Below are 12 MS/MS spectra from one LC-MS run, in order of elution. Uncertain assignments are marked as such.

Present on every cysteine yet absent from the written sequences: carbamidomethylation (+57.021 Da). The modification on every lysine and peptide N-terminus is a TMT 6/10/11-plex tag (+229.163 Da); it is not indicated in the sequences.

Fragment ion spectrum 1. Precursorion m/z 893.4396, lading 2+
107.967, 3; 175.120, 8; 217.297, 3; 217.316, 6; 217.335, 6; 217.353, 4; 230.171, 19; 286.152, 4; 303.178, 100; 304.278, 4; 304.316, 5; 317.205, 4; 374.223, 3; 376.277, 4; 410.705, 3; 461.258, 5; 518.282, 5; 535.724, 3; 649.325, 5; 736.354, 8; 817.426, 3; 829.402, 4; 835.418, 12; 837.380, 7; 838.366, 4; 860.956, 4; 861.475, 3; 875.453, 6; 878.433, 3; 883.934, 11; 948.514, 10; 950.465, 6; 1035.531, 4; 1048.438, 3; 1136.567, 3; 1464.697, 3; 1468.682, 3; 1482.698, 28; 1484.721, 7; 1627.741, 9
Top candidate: SGSGMSVISSSSADQR isolated at M+1 - firm
Calculated monoisotopic mass: 1783.8573 Da
Peak identities: 175.120 (y1); 230.171 (whole tag); 286.152 (y2-17); 303.178 (y2); 317.205 (b1); 374.223 (b2); 461.258 (b3); 518.282 (b4); 649.325 (b5); 736.354 (b6); 817.426 (b7-18); 835.418 (b7); 837.380 (y8); 883.934 (parent-18^2); 948.514 (b8); 950.465 (y9); 1035.531 (b9); 1136.567 (y11); 1464.697 (b14-18); 1468.682 (y15); 1482.698 (b14)

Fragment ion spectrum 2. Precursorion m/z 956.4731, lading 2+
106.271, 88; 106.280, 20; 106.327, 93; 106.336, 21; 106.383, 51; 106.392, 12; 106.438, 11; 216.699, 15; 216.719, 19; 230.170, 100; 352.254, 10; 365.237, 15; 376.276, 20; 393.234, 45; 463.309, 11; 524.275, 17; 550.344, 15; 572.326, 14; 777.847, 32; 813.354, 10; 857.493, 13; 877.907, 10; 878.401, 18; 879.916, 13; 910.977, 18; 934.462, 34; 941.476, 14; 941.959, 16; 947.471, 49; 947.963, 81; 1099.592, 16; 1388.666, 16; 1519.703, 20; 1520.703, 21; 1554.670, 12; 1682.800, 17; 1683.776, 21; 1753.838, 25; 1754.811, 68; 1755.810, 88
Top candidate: unknown

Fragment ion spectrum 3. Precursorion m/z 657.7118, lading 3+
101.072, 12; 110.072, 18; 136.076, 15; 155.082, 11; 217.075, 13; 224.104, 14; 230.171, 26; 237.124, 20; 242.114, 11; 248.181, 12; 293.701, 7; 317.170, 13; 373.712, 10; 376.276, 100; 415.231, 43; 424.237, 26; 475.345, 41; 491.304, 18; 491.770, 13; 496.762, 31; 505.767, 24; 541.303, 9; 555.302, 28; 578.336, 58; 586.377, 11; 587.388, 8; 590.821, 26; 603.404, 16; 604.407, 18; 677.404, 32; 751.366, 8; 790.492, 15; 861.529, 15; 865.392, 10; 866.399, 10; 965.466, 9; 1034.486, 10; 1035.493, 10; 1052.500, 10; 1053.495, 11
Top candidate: HHEITYVALVSDK isolated at M+1 - firm
Calculated monoisotopic mass: 1969.1039 Da
Peak identities: 110.072 (imm H); 136.076 (imm Y); 230.171 (whole tag); 317.170 (b3^2); 373.712 (b4^2); 376.276 (y1); 415.231 (b5-18^2); 424.237 (b5^2); 491.304 (y2); 496.762 (b6-18^2); 505.767 (b6^2); 555.302 (b7^2); 578.336 (y3); 590.821 (b8^2); 677.404 (y4); 790.492 (y5); 861.529 (y6)

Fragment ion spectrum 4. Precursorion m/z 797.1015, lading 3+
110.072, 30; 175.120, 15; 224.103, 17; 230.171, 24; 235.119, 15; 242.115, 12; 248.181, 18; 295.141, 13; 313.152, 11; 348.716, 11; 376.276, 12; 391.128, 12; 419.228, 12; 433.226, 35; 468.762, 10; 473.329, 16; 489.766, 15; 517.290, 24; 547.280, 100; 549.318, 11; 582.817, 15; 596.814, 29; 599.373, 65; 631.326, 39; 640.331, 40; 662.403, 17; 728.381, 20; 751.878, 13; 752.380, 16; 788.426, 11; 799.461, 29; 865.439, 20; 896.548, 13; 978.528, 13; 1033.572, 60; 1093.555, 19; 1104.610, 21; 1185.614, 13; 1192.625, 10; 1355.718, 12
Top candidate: AQGLPVTCEVAPHHLFLNR isolated at M+1 - firm
Calculated monoisotopic mass: 2387.2735 Da
Peak identities: 110.072 (imm H); 175.120 (y1); 230.171 (whole tag); 391.128 (int(TCE)); 468.762 (y7^2); 517.290 (y8^2); 549.318 (y4); 599.373 (b4); 662.403 (y5); 799.461 (y6); 896.548 (b7); 1033.572 (y8); 1104.610 (y9); 1185.614 (b9); 1355.718 (b11)

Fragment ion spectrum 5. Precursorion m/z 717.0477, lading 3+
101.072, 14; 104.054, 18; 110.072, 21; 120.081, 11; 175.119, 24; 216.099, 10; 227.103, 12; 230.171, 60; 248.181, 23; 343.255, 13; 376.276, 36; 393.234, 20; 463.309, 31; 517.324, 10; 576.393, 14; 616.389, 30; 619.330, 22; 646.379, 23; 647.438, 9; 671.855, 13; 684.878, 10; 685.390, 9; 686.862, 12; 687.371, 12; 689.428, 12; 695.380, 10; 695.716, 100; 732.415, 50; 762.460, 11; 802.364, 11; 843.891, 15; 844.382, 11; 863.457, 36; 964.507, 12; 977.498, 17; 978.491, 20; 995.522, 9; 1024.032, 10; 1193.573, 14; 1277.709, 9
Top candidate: SVTVPEACTSEQGWVLR isolated at M+1 - speculative
Peak identities: 101.072 (imm Q); 175.119 (y1); 230.171 (whole tag); 517.324 (b3); 616.389 (b4)

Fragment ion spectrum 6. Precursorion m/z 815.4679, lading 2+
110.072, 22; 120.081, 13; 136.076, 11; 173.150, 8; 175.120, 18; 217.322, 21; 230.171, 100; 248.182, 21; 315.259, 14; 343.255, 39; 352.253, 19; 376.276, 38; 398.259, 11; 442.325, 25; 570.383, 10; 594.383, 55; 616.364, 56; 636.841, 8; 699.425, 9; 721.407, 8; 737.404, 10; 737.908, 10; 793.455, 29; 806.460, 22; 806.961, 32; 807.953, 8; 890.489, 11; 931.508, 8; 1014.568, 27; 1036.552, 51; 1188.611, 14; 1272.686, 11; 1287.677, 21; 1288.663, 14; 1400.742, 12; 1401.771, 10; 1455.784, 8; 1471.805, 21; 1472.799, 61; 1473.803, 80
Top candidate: LVQEVTDFAK and a sodium ion in place of a proton (+21.982 Da), position not fixed by the fragments - good
Peak identities: 120.081 (imm F); 230.171 (whole tag); 315.259 (a1); 343.255 (b1); 376.276 (y1); 442.325 (b2); 570.383 (b3); 594.383 (y3); 699.425 (b4); 806.460 (parent-18^2); 806.961 (parent-17^2); 931.508 (y6); 1036.552 (b7); 1188.611 (y8); 1287.677 (y9)

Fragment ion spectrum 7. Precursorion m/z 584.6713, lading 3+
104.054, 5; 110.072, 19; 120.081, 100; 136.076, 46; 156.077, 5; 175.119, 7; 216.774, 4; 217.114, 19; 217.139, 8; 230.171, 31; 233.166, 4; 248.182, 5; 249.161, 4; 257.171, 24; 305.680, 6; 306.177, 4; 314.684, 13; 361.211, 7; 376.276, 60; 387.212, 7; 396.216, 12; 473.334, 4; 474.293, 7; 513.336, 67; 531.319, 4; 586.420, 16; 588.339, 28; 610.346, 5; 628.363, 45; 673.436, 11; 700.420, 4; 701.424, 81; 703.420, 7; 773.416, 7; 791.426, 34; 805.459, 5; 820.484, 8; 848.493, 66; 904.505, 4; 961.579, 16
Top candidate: MIGGLFIYN(deam)HK - firm
Calculated monoisotopic mass: 1750.9846 Da
Peak identities: 104.054 (imm M); 110.072 (imm H); 120.081 (imm F); 136.076 (imm Y); 230.171 (whole tag); 257.171 (y2^2); 314.684 (y3^2); 361.211 (b1); 376.276 (y1); 396.216 (y4^2); 474.293 (b2); 513.336 (y2); 531.319 (b3); 588.339 (b4); 628.363 (y3); 701.424 (b5); 773.416 (y4-18); 791.426 (y4); 848.493 (b6); 904.505 (y5); 961.579 (b7)

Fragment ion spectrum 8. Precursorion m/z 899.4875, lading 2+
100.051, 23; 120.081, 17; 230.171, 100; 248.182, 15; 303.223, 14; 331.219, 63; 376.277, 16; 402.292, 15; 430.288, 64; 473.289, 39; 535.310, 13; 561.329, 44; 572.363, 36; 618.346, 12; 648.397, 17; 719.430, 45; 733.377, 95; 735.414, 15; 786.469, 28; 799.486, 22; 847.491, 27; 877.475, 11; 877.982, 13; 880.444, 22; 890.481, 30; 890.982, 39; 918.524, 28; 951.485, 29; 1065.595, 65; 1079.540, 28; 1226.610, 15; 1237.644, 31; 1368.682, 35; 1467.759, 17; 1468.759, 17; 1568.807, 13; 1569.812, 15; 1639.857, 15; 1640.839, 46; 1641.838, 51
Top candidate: TVMGDFAQFVD(-h2o)K - good
Calculated monoisotopic mass: 1796.9537 Da
Peak identities: 120.081 (imm F); 230.171 (whole tag); 303.223 (a1); 331.219 (b1); 376.277 (y1); 402.292 (a2); 430.288 (b2); 473.289 (y2); 561.329 (b3); 572.363 (y3); 618.346 (b4); 719.430 (y4); 733.377 (b5); 847.491 (y5); 880.444 (b6); 890.481 (parent-18^2); 890.982 (parent-17^2); 918.524 (y6); 951.485 (b7); 1065.595 (y7); 1079.540 (b8); 1226.610 (b9); 1237.644 (y9); 1368.682 (y10); 1467.759 (y11); 1468.759 (y11 isotope)

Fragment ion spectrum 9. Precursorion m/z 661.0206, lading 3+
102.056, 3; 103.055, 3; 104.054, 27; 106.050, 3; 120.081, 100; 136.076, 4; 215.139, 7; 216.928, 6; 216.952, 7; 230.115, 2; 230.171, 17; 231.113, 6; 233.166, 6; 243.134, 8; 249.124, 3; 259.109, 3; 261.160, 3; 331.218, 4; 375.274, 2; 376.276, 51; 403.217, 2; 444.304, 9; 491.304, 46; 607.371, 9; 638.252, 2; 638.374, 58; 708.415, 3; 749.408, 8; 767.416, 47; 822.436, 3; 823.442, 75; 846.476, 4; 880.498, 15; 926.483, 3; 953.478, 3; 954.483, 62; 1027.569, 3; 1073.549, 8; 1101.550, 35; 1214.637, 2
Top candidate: TLYTDMFIEFDK - firm
Calculated monoisotopic mass: 1980.0320 Da
Peak identities: 102.056 (imm E); 104.054 (imm M); 120.081 (imm F); 136.076 (imm Y); 215.139 (int(IE-28)); 230.171 (whole tag); 233.166 (int(FI-28)); 243.134 (int(IE)); 261.160 (int(FI)); 331.218 (b1); 376.276 (y1); 444.304 (b2); 491.304 (y2); 607.371 (b3); 638.374 (y3); 708.415 (b4); 749.408 (y4-18); 767.416 (y4); 823.442 (b5); 880.498 (y5); 926.483 (a6); 954.483 (b6); 1027.569 (y6); 1101.550 (b7); 1214.637 (b8)

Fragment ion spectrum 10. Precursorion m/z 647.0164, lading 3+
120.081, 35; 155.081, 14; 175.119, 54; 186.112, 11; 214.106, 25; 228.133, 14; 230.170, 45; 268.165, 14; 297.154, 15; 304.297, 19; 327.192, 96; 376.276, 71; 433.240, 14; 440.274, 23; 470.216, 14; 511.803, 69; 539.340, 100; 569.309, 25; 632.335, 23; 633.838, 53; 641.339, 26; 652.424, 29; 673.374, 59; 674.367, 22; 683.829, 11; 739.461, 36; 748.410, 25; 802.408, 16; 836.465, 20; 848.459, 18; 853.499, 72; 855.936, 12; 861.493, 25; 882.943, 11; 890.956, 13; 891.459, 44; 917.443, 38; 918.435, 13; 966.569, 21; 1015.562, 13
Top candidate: unassigned

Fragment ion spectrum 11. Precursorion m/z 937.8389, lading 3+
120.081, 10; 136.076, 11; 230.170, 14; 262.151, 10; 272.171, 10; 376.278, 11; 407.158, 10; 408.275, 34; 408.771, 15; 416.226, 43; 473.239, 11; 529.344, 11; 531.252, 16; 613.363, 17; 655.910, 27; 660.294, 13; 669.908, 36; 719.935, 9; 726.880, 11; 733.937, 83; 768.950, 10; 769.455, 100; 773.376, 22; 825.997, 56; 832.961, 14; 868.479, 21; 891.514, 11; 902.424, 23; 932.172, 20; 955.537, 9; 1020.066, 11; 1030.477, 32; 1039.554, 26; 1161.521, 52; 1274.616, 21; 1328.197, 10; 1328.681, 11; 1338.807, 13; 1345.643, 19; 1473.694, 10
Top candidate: LKDLEE(-h2o)GIQALMQELEDGSPR - fair; else LKDLE(-h2o)EGIQALMQELEDGSPR - speculative
Peak identities under the best match: 230.170 (whole tag); 272.171 (y2); 408.275 (b3^2); 416.226 (y4); 529.344 (b5^2); 531.252 (y5); 613.363 (b7^2); 660.294 (y6); 669.908 (b8^2); 733.937 (b9^2); 769.455 (b10^2); 773.376 (y7); 825.997 (b11^2); 891.514 (b12^2); 902.424 (y8); 932.172 (parent-17^3); 955.537 (b13^2); 1020.066 (b14^2); 1030.477 (y9); 1161.521 (y10); 1274.616 (y11); 1338.807 (b8); 1345.643 (y12); 1473.694 (y13)

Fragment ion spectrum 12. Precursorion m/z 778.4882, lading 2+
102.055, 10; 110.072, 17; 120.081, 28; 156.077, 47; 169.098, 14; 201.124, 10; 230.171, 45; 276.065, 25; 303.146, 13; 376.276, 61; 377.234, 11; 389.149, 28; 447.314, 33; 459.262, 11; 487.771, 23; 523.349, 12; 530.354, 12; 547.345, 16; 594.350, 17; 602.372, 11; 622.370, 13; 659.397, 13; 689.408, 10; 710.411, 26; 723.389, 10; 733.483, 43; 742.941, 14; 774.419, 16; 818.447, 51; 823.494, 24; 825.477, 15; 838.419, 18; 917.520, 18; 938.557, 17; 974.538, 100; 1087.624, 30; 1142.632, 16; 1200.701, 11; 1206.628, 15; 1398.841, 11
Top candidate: FGLYLPLFK - firm
Calculated monoisotopic mass: 1554.9580 Da
Peak identities: 120.081 (imm F); 230.171 (whole tag); 376.276 (y1); 523.349 (y2); 547.345 (b3); 710.411 (b4); 733.483 (y4); 823.494 (b5)

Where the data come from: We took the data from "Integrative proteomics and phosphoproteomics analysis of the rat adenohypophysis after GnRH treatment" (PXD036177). Derived from Rattus norvegicus. The study asks how gonadotropin-releasing hormone (GnRH) stimulation changes protein abundance and protein phosphorylation in the rat adenohypophysis, in relation to FSH synthesis and secretion. Male rats received a GnRH analog (gonadorelin) or served as negative controls, three pooled replicates per group. Samples were TMT-labelled, combined, fractionated by high-pH HPLC and analysed for the proteome and an IMAC-enriched phosphoproteome. Sample conditions: material: adenohypophysis; multiplexed conditions: negative control and GnRH (gonadorelin) treated. Cleavage enzyme: trypsin. The instrument was Q Exactive HF, and the fragmentation method was HCD.